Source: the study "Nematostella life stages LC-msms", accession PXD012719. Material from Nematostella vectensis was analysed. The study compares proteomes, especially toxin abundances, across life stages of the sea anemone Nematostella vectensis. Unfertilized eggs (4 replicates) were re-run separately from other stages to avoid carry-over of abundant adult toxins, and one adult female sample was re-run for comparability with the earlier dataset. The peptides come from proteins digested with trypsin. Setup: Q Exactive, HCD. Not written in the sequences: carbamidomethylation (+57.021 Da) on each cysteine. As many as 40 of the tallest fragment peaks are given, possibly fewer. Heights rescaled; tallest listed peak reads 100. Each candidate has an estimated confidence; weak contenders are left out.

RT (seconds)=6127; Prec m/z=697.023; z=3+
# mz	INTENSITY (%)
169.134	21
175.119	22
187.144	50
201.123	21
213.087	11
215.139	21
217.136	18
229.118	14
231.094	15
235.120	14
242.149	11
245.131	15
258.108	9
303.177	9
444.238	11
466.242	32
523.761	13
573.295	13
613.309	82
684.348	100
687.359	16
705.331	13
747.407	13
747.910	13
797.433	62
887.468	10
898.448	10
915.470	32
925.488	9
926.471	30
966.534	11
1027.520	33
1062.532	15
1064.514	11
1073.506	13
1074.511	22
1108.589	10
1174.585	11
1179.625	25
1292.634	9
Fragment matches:
* 175.119 = y1
* 201.123 = a2
* 229.118 = b2
* 235.120 = int PH
* 303.177 = y2
* 466.242 = y3
* 573.295 = b11-H2O^2
* 613.309 = y4
* 684.348 = y5
* 705.331 = b7
* 797.433 = y6
* 887.468 = a9
* 898.448 = b9-NH3
* 915.470 = b9
* 926.471 = y7
* 1027.520 = y8
* 1062.532 = b10
* 1174.585 = y9
* 1292.634 = b12
Proposed sequence: VEPHANGPLFTELAFYQR
P(correct): 99%
Alternatives: none
Formula: C97H141N25O27
Monoisotopic mass: 2088.0429 Da
Intensity explained: 61%
Bond coverage: 11 of 17
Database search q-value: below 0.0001
From protein: non-specific serine/threonine protein kinase (NEMVEDRAFT_v1g12051, A7SXP0)
Species: Nematostella vectensis
Measured neutral mass: 2088.047 Da
Residues the ladder does not order: V1-E2, P3-G7, P8-L9